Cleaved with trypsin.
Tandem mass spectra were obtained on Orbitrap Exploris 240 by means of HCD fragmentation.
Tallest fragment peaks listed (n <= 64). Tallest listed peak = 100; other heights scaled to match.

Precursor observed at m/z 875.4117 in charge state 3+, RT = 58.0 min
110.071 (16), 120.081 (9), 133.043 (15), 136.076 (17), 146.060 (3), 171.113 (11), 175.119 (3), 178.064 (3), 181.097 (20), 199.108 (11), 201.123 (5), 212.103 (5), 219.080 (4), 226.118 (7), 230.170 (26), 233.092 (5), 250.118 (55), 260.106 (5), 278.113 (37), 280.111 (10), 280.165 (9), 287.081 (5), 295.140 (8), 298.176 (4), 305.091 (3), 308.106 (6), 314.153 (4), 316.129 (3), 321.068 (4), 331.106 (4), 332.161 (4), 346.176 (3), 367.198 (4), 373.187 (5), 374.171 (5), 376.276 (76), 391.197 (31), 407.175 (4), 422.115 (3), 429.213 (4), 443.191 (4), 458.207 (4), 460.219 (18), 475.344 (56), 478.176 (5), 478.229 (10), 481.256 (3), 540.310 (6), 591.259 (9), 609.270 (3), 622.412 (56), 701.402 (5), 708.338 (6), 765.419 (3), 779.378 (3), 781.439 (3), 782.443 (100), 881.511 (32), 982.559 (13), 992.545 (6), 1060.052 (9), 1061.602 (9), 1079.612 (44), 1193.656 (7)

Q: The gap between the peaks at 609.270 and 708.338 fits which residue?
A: The observed gap, 99.068, agrees with the residue mass of valine (V), 99.068.

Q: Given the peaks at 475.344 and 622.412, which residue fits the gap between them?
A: The two peaks differ by 147.068; this matches phenylalanine (F), residue mass 147.068.

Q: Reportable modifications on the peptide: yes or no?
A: Yes, it bears carbamidomethylation on C9, carbamidomethylation on C10, carbamidomethylation on C18 and a TMT 6/10/11-plex tag on K21.

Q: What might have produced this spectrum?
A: NYLSMVGSC[Carbamidomethyl]C[Carbamidomethyl]TSANPTVC[Carbamidomethyl]FVK[TMT6plex], 99%

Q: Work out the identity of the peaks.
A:
immonium F: 120.08
immonium C(cam): 133.04
immonium Y: 136.08
int PT-CO: 171.11
int PT-H2O: 181.10
int PT: 199.11
int LS: 201.12
int NP: 212.10
int SM: 219.08
cleaved tag: 230.17
a2: 250.12
b2-H2O: 260.11
b2: 278.11
int C[Carbamidomethyl]F-CO: 280.11
int PTV-H2O: 280.17
int GSC[Carbamidomethyl]-H2O: 287.08
int PTV: 298.18
int GSC[Carbamidomethyl]: 305.09
int C[Carbamidomethyl]F: 308.11
int C[Carbamidomethyl]C[Carbamidomethyl]: 321.07
b3-H2O: 373.19
b3-NH3: 374.17
y1: 376.28
b3: 391.20
int VC[Carbamidomethyl]F: 407.18
int C[Carbamidomethyl]C[Carbamidomethyl]T: 422.12
int PTVC[Carbamidomethyl]: 458.21
b4-H2O: 460.22
y2: 475.34
b4: 478.23
y7++: 540.31
b5-H2O: 591.26
b5: 609.27
y3: 622.41
b6: 708.34
y4-NH3: 765.42
y4: 782.44
y5: 881.51
y6: 982.56
y7-H2O: 1061.60
y7: 1079.61
y8: 1193.66

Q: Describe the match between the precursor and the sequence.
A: Referenced to the computed m/z of 875.4108, the error is +1.0 ppm.